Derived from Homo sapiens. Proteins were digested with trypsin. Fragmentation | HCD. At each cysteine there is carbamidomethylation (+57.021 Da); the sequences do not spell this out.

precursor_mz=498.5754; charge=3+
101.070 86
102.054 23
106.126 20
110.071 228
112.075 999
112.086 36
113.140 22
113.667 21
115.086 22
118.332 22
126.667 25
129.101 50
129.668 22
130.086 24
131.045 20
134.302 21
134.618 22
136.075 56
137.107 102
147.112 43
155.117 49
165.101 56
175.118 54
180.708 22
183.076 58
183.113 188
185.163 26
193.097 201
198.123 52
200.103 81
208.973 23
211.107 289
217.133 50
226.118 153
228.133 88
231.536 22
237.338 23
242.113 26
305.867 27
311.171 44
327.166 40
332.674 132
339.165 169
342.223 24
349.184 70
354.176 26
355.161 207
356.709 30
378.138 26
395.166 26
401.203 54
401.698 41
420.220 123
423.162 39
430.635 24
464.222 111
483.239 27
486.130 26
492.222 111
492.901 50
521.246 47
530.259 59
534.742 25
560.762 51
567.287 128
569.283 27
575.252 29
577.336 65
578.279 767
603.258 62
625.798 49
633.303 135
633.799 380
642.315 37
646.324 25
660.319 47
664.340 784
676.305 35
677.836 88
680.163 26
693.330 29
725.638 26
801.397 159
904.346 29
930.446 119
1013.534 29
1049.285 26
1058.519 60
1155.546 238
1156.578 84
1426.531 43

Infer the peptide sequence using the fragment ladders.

The neutral mass calculated from the precursor m/z 498.5754 and charge 3+ is 1492.704 Da.

y ions in order from the C-terminus, measured from water plus a proton (19.018):
y1 175.118: +156.100 = R
y3 349.184: +174.066 = a gap consistent with S + S
y4 420.220: +71.036 = A
y5 567.287: +147.067 = F
y6 664.340: +97.053 = P
y7 801.397: +137.057 = H
y8 930.446: +129.049 = E
y9 1058.519: +128.073 = Q
Last y ion to whole peptide (MH+): 435.19 = an unassigned stretch

b series, read from the N-terminus, beginning at a proton (1.007):
b? 211.107: +210.100 = an unassigned stretch
b? 339.165: +128.058 = Q
b? 693.330: +354.165 = an unassigned stretch

Given the precursor mass, the b ion at 339.165 and the y ion at 1058.519 break bonds that are 97.03 apart: P

Putting the steps together: {210.100}QPQEHPFA{174.066}R. This is not a full sequence.

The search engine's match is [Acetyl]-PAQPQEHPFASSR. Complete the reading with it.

- [Acetyl]-PA: calculated 210.100, observed 210.100
- SS: calculated 174.064, observed 174.066
The peptide's calculated mass is 1492.706 Da.

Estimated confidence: 0.99
Fragment ions:
mz,ion
101.070,immonium Q
102.054,immonium E
110.071,immonium H
112.075,a1
112.086,immonium R-NH3
175.118,y1
183.113,a2
193.097,b2-H2O
198.123,QP-CO internal
200.103,AQ internal
211.107,b2
226.118,QP internal
311.171,a3
332.674,y6++
339.165,b3
349.184,y3
354.176,QPQ internal
355.161,PQE internal
395.166,QEH internal
401.203,y7++
420.220,y4
464.222,b8++
492.222,PQEH internal
492.901,prec-NH3+++
521.246,y9-NH3++
567.287,y5
569.283,y10-H2O++
578.279,y10++
633.303,y11-H2O++
633.799,y11-NH3++
642.315,y11++
646.324,y6-H2O
664.340,y6
676.305,b6-NH3
677.836,y12++
693.330,b6
801.397,y7
930.446,y8
1058.519,y9
1155.546,y10